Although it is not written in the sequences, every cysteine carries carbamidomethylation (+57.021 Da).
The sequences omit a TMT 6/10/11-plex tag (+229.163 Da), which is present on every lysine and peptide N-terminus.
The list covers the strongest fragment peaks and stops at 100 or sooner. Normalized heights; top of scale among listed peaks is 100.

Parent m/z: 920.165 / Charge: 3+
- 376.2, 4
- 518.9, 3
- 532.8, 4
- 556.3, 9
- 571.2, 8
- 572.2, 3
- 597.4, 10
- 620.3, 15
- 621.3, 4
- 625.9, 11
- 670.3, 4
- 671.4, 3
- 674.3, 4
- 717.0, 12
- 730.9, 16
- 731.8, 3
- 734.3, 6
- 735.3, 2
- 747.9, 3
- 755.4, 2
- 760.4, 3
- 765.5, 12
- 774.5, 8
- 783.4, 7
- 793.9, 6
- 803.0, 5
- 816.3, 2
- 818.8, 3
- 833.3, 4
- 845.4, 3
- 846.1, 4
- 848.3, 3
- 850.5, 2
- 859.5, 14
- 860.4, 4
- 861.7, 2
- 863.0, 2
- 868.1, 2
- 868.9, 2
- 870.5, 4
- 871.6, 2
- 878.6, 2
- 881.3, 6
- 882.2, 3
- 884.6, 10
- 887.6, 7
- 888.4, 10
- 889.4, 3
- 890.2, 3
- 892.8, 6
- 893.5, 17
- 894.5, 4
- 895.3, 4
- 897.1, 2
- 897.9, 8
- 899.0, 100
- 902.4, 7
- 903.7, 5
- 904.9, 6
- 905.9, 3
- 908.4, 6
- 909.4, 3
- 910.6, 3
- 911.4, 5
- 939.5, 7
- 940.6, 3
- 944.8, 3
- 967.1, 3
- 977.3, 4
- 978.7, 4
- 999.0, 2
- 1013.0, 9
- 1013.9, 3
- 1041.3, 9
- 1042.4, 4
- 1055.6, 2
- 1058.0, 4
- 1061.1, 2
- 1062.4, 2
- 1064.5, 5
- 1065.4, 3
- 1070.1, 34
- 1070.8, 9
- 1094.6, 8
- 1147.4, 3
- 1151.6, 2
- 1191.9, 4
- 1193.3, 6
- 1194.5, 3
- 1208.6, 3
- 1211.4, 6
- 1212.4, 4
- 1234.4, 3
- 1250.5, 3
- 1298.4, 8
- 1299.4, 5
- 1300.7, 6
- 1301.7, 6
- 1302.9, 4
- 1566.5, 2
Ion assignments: 376.2 is y1, 571.2 is b3, 572.2 is b3+i, 597.4 is b9^2, 620.3 is y3, 621.3 is y3+i, 625.9 is b10^2, 670.3 is b4, 674.3 is b11^2, 730.9 is b12^2, 734.3 is y4, 735.3 is y4+i, 765.5 is b13-H2O^2 or b5-H2O, 774.5 is b13^2, 803.0 is b14^2, 859.5 is b15^2, 870.5 is b6, 871.6 is b6+i, 881.3 is y5, 882.2 is y5+i, 939.5 is b16^2, 1013.0 is b17^2, 1041.3 is y6, 1042.4 is y6+i, 1064.5 is b8, 1065.4 is b8+i, 1070.1 is b18^2, 1094.6 is y18^2, 1208.6 is y20^2, 1211.4 is y8, 1212.4 is y8+i, 1250.5 is b10, 1298.4 is y9, 1299.4 is y9+i
Interpretation: LLDVLSGHEGPISGLCFNPM(+15.99)K
Conf.: very high
Modifications: oxidation on M20
Formula: C117[13C]8H202N28[15N]2O35S2
Share of listed intensity explained: 39%
Cleavages seen: 16 of 20
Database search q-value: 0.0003
Organism: Homo sapiens
Precursor neutral mass: 2757.473 Da
Stretches of unproven order: L2-D3, L5-S6, G7-H8, P19-M20

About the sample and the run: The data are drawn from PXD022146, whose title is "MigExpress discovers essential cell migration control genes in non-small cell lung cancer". Sampled organism(s): Homo sapiens. Conditions of this sample: material: cultured cells (cell lysate); medium: RPMI with 10% FBS. The proteins had been digested by trypsin. Tandem mass spectra were obtained on Orbitrap Fusion Lumos by means of CID fragmentation. Fragment tolerance: 0.5 m/z.